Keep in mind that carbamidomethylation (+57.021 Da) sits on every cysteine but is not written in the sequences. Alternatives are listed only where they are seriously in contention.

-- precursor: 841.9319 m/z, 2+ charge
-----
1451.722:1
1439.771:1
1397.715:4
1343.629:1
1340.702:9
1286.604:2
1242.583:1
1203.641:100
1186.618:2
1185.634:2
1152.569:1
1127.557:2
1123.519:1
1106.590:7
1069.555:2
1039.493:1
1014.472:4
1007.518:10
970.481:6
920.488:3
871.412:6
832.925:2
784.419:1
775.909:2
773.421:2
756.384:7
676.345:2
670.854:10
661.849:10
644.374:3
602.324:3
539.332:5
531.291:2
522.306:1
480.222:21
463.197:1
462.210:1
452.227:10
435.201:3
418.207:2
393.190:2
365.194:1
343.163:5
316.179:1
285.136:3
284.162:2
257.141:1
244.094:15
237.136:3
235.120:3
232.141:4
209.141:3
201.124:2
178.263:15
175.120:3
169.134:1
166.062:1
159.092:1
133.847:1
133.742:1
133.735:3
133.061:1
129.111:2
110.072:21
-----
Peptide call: DQVHPVSFELLGEGR
Match probability: 99%
Formula: C74H115N21O24
Calculated monoisotopic mass: 1681.8424 Da
Error: +4.1 ppm
Share of listed intensity explained: 77%
Cleavages seen: 14 of 14
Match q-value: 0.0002
Protein match: Electron transfer flavoprotein alpha subunit protein (RHE_PD00225, Q8KIN9)
Location: 41-55
Species: Rhizobium etli
Measured neutral mass: 1681.849 Da
What each peak is:
| m/z | ion |
|---|---|
| 110.072 | imm. H |
| 175.120 | y1+ |
| 209.141 | VH-CO internal |
| 232.141 | y2+ |
| 235.120 | HP internal |
| 237.136 | VH internal |
| 244.094 | b2+ |
| 284.162 | PVS internal |
| 343.163 | b3+ |
| 365.194 | QVH internal |
| 418.207 | y4+ |
| 452.227 | a4+ |
| 462.210 | b4-H2O+ |
| 463.197 | b4-NH3+ |
| 480.222 | b4+ |
| 531.291 | y5+ |
| 602.324 | y11++ |
| 644.374 | y6+ |
| 661.849 | b12++ |
| 670.854 | y12++ |
| 676.345 | b6+ |
| 773.421 | y7+ |
| 775.909 | y14-NH3++ |
| 784.419 | y14++ |
| 832.925 | p-H2O++ |
| 920.488 | y8+ |
| 1007.518 | y9+ |
| 1039.493 | b9+ |
| 1106.590 | y10+ |
| 1152.569 | b10+ |
| 1185.634 | y11-H2O+ |
| 1186.618 | y11-NH3+ |
| 1203.641 | y11+ |
| 1340.702 | y12+ |
| 1439.771 | y13+ |
| 1451.722 | b13+ |
Probably co-isolated: VTTWGESHGPALGCVVDGCPPGLR, charge 3, m/z 841.40; its peaks: b2+ 201.124, y5+ 539.332, y7+ 756.384, y8+ 871.412, y9+ 970.481, y10+ 1069.555, b11+ 1123.519, y12+ 1286.604

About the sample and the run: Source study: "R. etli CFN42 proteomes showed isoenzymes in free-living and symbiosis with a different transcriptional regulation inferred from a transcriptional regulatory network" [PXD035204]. The origin of the sample is Rhizobium etli CFN 42. Experimental condition: strain: CFN42; material: bacteroids from root nodules; setting: symbiosis with Phaseolus vulgaris; time: 18 days post-inoculation. The sample was digested using trypsin. Data were collected with HCD fragmentation on LTQ.